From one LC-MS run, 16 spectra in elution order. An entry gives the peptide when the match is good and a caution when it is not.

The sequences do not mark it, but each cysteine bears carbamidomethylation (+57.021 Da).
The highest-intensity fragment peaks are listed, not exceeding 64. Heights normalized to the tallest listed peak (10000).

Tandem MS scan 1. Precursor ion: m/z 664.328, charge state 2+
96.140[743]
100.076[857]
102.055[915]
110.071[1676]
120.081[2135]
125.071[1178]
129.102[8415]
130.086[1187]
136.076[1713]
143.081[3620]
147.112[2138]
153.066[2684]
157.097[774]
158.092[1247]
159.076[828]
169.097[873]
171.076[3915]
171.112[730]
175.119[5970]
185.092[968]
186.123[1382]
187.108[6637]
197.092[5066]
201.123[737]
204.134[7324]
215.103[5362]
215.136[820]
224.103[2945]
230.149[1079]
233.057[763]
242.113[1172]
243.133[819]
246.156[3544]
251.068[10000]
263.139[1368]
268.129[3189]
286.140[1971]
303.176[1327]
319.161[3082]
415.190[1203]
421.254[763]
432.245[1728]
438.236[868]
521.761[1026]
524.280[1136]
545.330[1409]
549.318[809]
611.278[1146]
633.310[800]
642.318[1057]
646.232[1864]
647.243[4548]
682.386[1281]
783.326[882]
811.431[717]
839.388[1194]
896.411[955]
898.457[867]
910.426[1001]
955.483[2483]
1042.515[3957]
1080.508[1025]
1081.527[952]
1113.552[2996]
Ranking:
1. (+26)-TSASGSEHLLDGK (high, 85%)
2. something unlisted (very low, 15%)
Peaks accounted for:
mz,ion
147.112,y_1
204.134,y_2
319.161,y_3
432.245,y_4
545.330,y_5
682.386,y_6
811.431,y_7
898.457,y_8
955.483,y_9
1042.515,y_10
521.761,y_10(2+)
1113.552,y_11
215.103,b_2
286.140,b_3
783.326,b_8
896.411,b_9
129.102,y_1-H2O
130.086,y_1-NH3
186.123,y_2-H2O
197.092,b_2-H2O
268.129,b_3-H2O
100.076,a_1
187.108,a_2
159.076,SA internal
102.055,immonium E
110.071,immonium H

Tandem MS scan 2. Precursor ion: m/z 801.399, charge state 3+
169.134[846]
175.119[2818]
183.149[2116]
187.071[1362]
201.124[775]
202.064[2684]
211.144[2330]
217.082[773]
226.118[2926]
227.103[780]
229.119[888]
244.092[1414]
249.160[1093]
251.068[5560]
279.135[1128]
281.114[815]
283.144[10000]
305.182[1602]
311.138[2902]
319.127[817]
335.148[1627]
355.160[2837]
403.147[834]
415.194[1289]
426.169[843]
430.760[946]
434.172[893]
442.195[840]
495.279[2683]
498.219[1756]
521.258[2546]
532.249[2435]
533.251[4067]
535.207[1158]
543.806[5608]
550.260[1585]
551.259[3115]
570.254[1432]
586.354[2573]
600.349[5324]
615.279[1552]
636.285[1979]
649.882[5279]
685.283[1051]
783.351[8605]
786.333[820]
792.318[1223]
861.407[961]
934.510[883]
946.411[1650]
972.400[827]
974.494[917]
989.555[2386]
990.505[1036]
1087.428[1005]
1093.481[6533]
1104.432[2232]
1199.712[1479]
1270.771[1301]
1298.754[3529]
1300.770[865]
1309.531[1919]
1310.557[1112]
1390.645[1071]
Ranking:
1. VVGPCTAYFRRFYFDSETGK via the M+2 peak (low, 60%)
2. something unlisted (low, 40%)
Peaks accounted for:
mz,ion
305.182,y_3
521.258,y_5
636.285,y_6
783.351,y_7
946.411,y_8
1093.481,y_9

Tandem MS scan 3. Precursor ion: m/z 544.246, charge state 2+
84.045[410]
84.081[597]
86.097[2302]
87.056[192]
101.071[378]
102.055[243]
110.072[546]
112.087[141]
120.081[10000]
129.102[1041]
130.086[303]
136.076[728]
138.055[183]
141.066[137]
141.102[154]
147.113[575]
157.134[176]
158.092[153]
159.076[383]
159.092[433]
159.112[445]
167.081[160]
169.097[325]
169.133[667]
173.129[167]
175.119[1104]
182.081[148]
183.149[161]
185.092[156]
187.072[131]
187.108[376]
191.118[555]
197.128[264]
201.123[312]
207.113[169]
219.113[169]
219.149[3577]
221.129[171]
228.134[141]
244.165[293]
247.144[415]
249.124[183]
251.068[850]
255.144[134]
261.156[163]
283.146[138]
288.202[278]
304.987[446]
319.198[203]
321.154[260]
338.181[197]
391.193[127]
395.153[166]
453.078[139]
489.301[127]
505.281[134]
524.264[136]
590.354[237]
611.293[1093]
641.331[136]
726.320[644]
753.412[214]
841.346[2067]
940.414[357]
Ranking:
1. FVDDSWYR (very high, 99%)
Peaks accounted for:
mz,ion
175.119,y_1
338.181,y_2
524.264,y_3
611.293,y_4
726.320,y_5
841.346,y_6
940.414,y_7
247.144,b_2
158.092,y_1-NH3
321.154,y_2-NH3
219.149,a_2
112.087,immonium R-NH3
120.081,immonium F
136.076,immonium Y
159.092,immonium W

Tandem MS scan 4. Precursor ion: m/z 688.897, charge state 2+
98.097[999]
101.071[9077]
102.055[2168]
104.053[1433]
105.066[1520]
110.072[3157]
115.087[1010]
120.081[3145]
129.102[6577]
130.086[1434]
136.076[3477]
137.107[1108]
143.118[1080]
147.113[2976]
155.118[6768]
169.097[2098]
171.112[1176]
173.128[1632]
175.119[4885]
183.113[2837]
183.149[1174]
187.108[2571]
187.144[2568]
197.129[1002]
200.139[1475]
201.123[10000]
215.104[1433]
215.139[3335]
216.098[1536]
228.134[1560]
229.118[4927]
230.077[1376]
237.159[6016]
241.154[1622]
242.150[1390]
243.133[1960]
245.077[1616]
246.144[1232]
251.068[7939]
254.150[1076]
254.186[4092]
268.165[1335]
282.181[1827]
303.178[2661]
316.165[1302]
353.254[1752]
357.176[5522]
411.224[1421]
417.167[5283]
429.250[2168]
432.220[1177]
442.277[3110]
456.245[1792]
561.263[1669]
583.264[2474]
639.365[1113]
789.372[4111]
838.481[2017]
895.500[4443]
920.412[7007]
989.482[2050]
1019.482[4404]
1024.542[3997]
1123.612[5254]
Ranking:
1. (+26)-VKVEGPGIEPGIR (low, 50%)
2. something unlisted (low, 50%)
Peaks accounted for:
mz,ion
175.119,y_1
442.277,y_4
838.481,y_8
895.500,y_9
1024.542,y_10
1123.612,y_11
254.186,b_2
353.254,b_3
237.159,b_2-NH3
98.097,a_1
268.165,PGI internal
102.055,immonium E

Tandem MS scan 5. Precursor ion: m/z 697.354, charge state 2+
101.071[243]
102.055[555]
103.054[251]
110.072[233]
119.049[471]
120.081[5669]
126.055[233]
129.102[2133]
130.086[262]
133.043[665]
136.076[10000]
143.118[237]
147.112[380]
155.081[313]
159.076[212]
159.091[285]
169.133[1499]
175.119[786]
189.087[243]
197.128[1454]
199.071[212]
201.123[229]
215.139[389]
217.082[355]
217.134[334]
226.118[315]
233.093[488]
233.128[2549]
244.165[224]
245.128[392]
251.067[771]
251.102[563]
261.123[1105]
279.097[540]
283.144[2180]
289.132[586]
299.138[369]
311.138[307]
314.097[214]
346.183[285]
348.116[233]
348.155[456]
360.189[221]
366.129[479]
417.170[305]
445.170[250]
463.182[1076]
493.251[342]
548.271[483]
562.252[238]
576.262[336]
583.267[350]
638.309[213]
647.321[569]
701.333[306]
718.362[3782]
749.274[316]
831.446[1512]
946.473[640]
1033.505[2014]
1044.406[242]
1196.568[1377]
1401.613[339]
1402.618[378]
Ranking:
1. VPYSDLPQFGNR via the M+1 peak (very high, 99%)
Peaks accounted for:
mz,ion
175.119,y_1
346.183,y_3
493.251,y_4
718.362,y_6
831.446,y_7
946.473,y_8
1033.505,y_9
1196.568,y_10
197.128,b_2
360.189,b_3
562.252,b_5
701.333,y_6-NH3
638.309,y_11-H2O(2+)
169.133,a_2
226.118,PQ internal
233.093,YS-H2O internal
233.128,PY-CO internal
251.102,YS internal
261.123,PY internal
348.116,YSD-H2O internal
348.155,PYS internal
366.129,YSD internal
463.182,PYSD internal
576.262,PYSDL internal
101.071,immonium Q
120.081,immonium F
136.076,immonium Y

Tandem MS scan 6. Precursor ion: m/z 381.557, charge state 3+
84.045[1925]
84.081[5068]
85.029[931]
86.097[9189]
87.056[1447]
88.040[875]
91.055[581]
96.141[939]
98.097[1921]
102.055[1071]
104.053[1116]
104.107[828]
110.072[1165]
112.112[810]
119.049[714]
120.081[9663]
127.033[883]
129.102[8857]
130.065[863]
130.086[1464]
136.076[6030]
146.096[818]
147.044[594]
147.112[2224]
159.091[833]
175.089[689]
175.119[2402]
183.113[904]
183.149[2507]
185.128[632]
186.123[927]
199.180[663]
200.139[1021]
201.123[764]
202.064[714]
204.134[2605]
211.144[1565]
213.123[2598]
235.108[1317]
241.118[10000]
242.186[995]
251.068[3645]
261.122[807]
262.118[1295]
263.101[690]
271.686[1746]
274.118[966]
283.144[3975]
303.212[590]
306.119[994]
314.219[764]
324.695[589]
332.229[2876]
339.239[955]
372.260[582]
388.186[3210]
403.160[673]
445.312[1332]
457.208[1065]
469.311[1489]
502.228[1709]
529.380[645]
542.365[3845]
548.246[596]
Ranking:
1. (+26)-VDFNVPLKGK (high, 90%)
Peaks accounted for:
mz,ion
147.112,y_1
204.134,y_2
332.229,y_3
445.312,y_4
542.365,y_5
271.686,y_5(2+)
241.118,b_2
388.186,b_3
502.228,b_4
129.102,y_1-H2O
130.086,y_1-NH3
186.123,y_2-H2O
314.219,y_3-H2O
98.097,a_1
213.123,a_2
183.149,PL-CO internal
211.144,PL internal
235.108,DF-CO internal
242.186,LK internal
262.118,FN internal
263.101,DF internal
339.239,PLK internal
84.081,immonium K-NH3
86.097,immonium L/I
87.056,immonium N
88.040,immonium D
120.081,immonium F

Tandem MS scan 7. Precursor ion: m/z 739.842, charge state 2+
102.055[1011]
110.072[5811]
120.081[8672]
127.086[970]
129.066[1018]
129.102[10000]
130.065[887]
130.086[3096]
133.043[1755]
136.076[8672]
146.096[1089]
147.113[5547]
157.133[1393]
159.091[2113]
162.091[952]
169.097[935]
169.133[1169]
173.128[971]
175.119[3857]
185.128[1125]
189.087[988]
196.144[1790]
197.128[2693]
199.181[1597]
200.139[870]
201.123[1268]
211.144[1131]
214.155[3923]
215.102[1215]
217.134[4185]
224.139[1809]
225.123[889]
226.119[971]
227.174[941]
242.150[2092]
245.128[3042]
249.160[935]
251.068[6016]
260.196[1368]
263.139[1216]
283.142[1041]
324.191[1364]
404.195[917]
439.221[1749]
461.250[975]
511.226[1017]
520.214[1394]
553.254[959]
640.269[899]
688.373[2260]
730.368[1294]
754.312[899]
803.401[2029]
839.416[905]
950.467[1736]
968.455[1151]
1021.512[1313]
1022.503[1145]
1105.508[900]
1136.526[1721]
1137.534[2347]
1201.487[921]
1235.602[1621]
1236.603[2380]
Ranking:
1. (+26)-FAEHENFCSAIK (moderate, 80%)
2. something unlisted (very low, 20%)
Peaks accounted for:
mz,ion
147.113,y_1
260.196,y_2
839.416,y_7
968.455,y_8
1105.508,y_9
553.254,y_9(2+)
245.128,b_2
511.226,b_4
640.269,b_5
754.312,b_6
129.102,y_1-H2O
130.086,y_1-NH3
1201.487,b_10-H2O
146.096,a_1
217.134,a_2
102.055,immonium E
110.072,immonium H
120.081,immonium F
133.043,immonium C(cam)

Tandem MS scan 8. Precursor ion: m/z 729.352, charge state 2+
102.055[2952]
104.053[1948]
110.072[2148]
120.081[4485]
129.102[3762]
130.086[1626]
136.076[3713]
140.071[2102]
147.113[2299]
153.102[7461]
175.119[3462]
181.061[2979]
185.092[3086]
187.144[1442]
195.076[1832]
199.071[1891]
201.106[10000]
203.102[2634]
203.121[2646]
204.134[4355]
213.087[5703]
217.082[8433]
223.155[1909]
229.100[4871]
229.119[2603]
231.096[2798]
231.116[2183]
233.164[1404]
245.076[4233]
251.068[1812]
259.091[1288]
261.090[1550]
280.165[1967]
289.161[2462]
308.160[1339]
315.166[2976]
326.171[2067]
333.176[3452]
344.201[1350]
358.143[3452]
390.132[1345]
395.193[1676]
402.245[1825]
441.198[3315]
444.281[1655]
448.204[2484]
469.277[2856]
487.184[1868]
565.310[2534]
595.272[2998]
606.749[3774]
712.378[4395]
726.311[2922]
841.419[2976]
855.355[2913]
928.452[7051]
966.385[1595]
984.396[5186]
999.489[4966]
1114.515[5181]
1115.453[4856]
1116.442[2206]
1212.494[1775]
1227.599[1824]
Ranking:
1. ETIN(deam)SAEFYINR (high, 90%)
Peaks accounted for:
mz,ion
175.119,y_1
289.161,y_2
402.245,y_3
565.310,y_4
712.378,y_5
841.419,y_6
999.489,y_8
1114.515,y_9
1227.599,y_10
231.096,b_2
213.087,b_2-H2O
326.171,b_3-H2O
441.198,b_4-H2O
102.055,a_1
203.102,a_2
120.081,immonium F
136.076,immonium Y

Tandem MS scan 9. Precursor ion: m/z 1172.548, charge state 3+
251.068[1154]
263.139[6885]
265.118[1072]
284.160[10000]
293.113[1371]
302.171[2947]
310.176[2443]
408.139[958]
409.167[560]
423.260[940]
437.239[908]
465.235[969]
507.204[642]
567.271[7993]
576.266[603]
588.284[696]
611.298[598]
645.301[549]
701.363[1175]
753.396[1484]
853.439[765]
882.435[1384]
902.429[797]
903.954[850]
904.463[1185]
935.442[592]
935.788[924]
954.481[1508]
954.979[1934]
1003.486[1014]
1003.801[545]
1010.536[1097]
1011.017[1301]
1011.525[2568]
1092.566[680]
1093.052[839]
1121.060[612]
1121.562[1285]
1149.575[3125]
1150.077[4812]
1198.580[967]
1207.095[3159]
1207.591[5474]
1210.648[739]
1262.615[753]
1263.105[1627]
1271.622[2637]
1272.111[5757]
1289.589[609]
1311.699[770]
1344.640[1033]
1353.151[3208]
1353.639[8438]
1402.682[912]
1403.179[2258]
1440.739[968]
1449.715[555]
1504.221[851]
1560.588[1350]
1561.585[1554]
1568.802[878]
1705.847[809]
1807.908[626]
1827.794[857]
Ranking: none found

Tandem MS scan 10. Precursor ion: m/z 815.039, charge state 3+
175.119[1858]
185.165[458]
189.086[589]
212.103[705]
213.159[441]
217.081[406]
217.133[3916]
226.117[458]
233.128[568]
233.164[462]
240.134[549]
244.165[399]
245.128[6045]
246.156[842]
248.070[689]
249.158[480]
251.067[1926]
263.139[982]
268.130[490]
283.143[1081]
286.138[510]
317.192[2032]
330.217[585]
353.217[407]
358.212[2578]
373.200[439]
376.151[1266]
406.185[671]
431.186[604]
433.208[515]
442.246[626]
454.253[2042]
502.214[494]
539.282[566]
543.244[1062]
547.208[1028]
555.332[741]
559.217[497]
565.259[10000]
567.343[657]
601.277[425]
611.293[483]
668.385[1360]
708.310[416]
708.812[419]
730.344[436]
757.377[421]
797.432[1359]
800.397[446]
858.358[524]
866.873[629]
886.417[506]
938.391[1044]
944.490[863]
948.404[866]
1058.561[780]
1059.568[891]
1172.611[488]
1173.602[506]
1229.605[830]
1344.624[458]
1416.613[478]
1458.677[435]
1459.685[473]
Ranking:
1. TPFIYGGCGGNGNNFETLHACR via the M+1 peak (low, 45%)
2. TPFIYGGCGGN(deam)GNNFETLHACR (very low, 10%)
3. something unlisted (low, 45%)
Peaks accounted for for the first candidate:
mz,ion
175.119,y_1
406.185,y_3
543.244,y_4
757.377,y_6
886.417,y_7
565.259,y_9-H2O(2+)
708.310,y_12-NH3(2+)
358.212,PFI internal
708.812,y_12-NH3(2+) iso1

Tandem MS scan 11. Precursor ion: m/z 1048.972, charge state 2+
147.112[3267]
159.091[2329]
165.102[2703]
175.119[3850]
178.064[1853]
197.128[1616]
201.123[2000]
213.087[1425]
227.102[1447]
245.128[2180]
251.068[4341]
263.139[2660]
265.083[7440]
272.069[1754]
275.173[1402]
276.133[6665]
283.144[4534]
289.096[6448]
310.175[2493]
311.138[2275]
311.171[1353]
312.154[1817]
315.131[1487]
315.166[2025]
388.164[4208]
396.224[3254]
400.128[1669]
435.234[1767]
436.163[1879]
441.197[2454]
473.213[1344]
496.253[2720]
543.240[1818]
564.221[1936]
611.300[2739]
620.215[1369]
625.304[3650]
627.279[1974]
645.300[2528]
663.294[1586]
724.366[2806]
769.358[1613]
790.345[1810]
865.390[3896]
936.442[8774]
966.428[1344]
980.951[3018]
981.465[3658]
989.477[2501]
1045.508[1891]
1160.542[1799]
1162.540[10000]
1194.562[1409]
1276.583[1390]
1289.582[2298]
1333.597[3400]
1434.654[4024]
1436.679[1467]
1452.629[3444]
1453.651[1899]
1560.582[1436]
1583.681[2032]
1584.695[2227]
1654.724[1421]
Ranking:
1. FQCQVTGNPEPDVEWYK (very high, 99%)
Peaks accounted for:
mz,ion
147.112,y_1
310.175,y_2
496.253,y_3
625.304,y_4
724.366,y_5
936.442,y_7
1162.540,y_9
1276.583,y_10
1333.597,y_11
1434.654,y_12
276.133,b_2
436.163,b_3
564.221,b_4
663.294,b_5
966.428,y_16-H2O(2+)
1583.681,b_14-H2O
312.154,PDV internal
388.164,CQV internal
441.197,EPDV internal
627.279,PDVEW internal
159.091,immonium W
1584.695,b_14-H2O iso1

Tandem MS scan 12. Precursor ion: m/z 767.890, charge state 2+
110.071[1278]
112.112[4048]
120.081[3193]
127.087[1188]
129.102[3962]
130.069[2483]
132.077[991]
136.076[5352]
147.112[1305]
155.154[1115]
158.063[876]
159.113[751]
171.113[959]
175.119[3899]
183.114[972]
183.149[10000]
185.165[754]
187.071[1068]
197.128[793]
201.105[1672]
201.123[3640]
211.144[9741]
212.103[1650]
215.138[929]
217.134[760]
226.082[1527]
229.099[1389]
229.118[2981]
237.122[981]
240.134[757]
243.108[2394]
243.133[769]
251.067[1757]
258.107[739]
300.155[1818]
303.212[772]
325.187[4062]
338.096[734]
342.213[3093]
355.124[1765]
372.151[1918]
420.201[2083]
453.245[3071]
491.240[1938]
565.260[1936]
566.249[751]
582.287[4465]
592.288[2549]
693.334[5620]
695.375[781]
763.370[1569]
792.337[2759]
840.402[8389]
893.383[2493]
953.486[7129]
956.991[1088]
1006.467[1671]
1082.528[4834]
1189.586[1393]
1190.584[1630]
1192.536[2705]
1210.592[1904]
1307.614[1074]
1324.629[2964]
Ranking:
1. (+26)-LANQELFTTAGGMR (high, 85%)
2. something unlisted (very low, 15%)
Peaks accounted for:
mz,ion
175.119,y_1
420.201,y_4
491.240,y_5
592.288,y_6
693.334,y_7
840.402,y_8
953.486,y_9
1082.528,y_10
1210.592,y_11
1324.629,y_12
211.144,b_2
325.187,b_3
453.245,b_4
582.287,b_5
695.375,b_6
1307.614,y_12-NH3
565.260,b_5-NH3
112.112,a_1
183.149,a_2
215.138,EL-CO internal
243.108,NQ internal
243.133,EL internal
258.107,QE internal
372.151,NQE internal
120.081,immonium F

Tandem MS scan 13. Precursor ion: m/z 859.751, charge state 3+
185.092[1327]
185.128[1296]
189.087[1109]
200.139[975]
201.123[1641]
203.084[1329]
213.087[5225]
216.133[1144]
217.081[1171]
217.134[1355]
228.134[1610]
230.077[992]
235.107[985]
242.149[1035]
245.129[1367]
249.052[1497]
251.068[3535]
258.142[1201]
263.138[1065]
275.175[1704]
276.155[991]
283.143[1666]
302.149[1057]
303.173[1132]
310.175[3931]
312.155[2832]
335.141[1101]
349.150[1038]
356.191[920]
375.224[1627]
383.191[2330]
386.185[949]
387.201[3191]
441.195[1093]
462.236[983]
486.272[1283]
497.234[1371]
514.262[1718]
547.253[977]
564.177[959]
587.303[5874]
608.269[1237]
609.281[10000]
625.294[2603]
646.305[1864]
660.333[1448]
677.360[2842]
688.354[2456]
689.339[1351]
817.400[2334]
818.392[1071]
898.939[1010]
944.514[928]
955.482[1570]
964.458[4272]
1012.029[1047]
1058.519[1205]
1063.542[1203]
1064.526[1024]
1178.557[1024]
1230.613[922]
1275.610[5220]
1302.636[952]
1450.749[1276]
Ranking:
1. SKYANLPGIDN(deam)QPDVFETPDVEK (moderate, 75%)
2. SKYANLPGIDNQ(deam)PDVFETPDVEK (very low, 15%)
Peaks accounted for for the first candidate:
mz,ion
276.155,y_2
375.224,y_3
587.303,y_5
688.354,y_6
817.400,y_7
964.458,y_8
1063.542,y_9
1178.557,y_10
1275.610,y_11
1064.526,y_19(2+)
216.133,b_2
677.360,b_6
944.514,b_9
1302.636,b_12
258.142,y_2-H2O
547.253,b_5-NH3
660.333,b_6-NH3
312.155,PDV internal
349.150,YAN internal
383.191,PGID internal
441.195,PDVE internal
462.236,YANL internal

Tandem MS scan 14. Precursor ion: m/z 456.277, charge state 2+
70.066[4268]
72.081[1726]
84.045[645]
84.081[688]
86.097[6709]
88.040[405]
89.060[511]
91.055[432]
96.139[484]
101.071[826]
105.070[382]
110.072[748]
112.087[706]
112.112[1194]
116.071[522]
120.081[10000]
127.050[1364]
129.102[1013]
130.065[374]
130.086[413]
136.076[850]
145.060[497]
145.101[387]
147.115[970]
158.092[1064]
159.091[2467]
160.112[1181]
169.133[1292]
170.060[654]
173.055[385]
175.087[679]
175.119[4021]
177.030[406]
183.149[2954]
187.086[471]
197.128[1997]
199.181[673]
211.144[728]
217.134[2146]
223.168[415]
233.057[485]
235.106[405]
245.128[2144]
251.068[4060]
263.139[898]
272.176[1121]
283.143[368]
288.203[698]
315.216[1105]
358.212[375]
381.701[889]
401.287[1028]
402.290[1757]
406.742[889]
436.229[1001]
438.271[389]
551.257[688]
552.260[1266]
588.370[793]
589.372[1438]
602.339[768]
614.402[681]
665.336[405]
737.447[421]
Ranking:
1. (+26)-LGLQIWR (very low, 20%)
2. PIVQWLR (very low, 15%)
3. something unlisted (moderate, 65%)
Peaks accounted for for the first candidate:
mz,ion
175.119,y_1
602.339,y_4
358.212,y_5(2+)
197.128,b_2
438.271,b_4
158.092,y_1-NH3
112.112,a_1
169.133,a_2
84.045,immonium Q-NH3
86.097,immonium L/I
101.071,immonium Q
112.087,immonium R-NH3
159.091,immonium W

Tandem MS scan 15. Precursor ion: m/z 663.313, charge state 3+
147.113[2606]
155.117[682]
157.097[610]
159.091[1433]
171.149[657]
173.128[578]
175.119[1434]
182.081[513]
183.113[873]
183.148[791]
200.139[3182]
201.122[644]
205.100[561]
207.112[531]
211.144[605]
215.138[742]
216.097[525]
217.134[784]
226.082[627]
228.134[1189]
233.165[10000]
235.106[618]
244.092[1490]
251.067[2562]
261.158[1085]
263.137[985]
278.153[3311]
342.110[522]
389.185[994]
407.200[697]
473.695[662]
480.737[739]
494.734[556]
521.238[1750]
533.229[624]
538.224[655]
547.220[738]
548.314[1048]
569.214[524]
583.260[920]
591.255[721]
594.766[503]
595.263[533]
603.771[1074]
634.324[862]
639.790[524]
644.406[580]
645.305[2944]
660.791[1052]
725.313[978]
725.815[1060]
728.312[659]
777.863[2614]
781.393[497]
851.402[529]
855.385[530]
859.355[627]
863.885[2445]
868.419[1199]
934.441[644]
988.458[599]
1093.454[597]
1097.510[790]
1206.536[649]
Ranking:
1. FIGDFRDHMSFINEMK via the M+1 peak (very high, 99%)
Peaks accounted for:
mz,ion
147.113,y_1
278.153,y_2
407.200,y_3
521.238,y_4
634.324,y_5
781.393,y_6
868.419,y_7
777.863,y_12(2+)
863.885,y_14(2+)
261.158,b_2
851.402,b_7
988.458,b_8
494.734,b_8(2+)
1206.536,b_10
603.771,b_10(2+)
855.385,b_14(2+)
389.185,y_3-H2O
594.766,b_10-H2O(2+)
595.263,b_10-NH3(2+)
233.165,a_2
200.139,IN-CO internal
207.112,SF-CO internal
216.097,NE-CO internal
226.082,NE-H2O internal
228.134,IN internal
235.106,SF internal
244.092,NE internal

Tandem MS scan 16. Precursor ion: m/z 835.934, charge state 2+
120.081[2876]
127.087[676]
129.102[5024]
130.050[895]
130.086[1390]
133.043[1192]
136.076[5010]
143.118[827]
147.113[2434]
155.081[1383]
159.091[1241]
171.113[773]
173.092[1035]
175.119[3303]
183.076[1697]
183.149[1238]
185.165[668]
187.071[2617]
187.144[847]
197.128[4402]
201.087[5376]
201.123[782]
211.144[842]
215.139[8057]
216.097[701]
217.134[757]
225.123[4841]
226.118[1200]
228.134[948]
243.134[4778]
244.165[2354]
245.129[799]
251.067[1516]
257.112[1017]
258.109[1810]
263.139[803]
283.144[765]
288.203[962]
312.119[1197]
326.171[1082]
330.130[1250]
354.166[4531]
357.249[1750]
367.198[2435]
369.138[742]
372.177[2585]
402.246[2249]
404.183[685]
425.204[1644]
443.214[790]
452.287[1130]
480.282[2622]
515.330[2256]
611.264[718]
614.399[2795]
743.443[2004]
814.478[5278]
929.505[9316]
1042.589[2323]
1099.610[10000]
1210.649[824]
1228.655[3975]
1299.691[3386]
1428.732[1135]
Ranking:
1. Q(deam)LEAEGIDAEVINLR (very high, 99%)
Peaks accounted for:
mz,ion
175.119,y_1
288.203,y_2
402.246,y_3
515.330,y_4
614.399,y_5
743.443,y_6
814.478,y_7
929.505,y_8
1042.589,y_9
1099.610,y_10
1228.655,y_11
1299.691,y_12
1428.732,y_13
243.134,b_2
372.177,b_3
443.214,b_4
1210.649,y_11-H2O
225.123,b_2-H2O
354.166,b_3-H2O
425.204,b_4-H2O
611.264,b_6-H2O
215.139,a_2
143.118,GI-CO internal
171.113,GI internal
173.092,EA-CO internal
183.076,EA-H2O internal
187.071,EG internal
201.087,EA internal
228.134,IN internal
258.109,AEG internal
312.119,EAE-H2O internal
330.130,EAE internal

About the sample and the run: Proteins of the sea anemone Heteractis magnifica tentacle and column were profiled by integrating transcriptome and shotgun proteomics to catalogue venom and functional protein families. This deposit holds tissue proteome runs; the tissues were compared descriptively. Proteins were cut into peptides with trypsin. Fragmentation: HCD; instrument: Q Exactive.